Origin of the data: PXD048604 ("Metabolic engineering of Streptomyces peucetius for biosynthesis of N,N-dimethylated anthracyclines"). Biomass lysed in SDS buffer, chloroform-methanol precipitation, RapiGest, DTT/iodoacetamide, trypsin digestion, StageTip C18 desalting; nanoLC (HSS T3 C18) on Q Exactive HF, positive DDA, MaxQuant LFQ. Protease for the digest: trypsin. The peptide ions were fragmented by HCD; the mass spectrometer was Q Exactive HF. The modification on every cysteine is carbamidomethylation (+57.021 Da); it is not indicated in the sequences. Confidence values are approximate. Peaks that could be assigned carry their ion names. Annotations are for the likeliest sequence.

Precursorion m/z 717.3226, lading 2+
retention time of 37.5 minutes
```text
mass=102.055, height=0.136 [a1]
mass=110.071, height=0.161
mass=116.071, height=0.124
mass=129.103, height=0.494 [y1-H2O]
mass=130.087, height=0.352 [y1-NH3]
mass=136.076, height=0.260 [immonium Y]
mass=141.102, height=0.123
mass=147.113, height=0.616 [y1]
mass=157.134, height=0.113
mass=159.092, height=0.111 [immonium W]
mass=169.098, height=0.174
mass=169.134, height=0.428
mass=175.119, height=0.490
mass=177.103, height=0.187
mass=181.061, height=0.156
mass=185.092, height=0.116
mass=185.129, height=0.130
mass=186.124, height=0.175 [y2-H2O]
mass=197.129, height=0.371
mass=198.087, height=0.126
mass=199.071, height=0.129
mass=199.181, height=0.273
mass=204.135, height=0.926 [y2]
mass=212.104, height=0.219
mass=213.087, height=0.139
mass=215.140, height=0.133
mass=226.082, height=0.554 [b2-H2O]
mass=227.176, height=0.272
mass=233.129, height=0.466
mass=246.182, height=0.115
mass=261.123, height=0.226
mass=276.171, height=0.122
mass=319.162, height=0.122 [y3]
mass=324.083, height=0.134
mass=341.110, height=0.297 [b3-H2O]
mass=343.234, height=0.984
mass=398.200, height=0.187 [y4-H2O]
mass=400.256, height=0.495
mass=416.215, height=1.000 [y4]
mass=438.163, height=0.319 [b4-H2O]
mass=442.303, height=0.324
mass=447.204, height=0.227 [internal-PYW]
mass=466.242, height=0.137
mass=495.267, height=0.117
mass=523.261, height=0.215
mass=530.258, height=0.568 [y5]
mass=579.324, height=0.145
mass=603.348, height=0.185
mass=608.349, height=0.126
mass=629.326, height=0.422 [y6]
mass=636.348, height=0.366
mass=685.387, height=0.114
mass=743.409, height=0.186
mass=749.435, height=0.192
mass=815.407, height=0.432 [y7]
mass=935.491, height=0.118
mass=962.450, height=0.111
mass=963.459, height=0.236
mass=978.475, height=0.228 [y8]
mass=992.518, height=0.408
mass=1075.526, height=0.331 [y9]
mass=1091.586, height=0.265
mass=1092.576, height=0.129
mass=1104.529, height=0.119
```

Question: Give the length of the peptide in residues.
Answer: It has 12 residues.

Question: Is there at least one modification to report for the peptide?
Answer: No, there is none to report.

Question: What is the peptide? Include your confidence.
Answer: ENDPYWVNPDGK (99%)

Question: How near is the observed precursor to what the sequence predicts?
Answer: The m/z calculates to 717.3202, so the error is +3.3 ppm.

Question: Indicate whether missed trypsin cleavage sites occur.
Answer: None were missed.

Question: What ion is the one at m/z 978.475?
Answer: m/z 978.475 is due to y8, that is, the last 8 residues (YWVNPDGK), charge 1+.

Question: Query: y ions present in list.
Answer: y1, y2, y3, y4, y5, y6, y7, y8 and y9.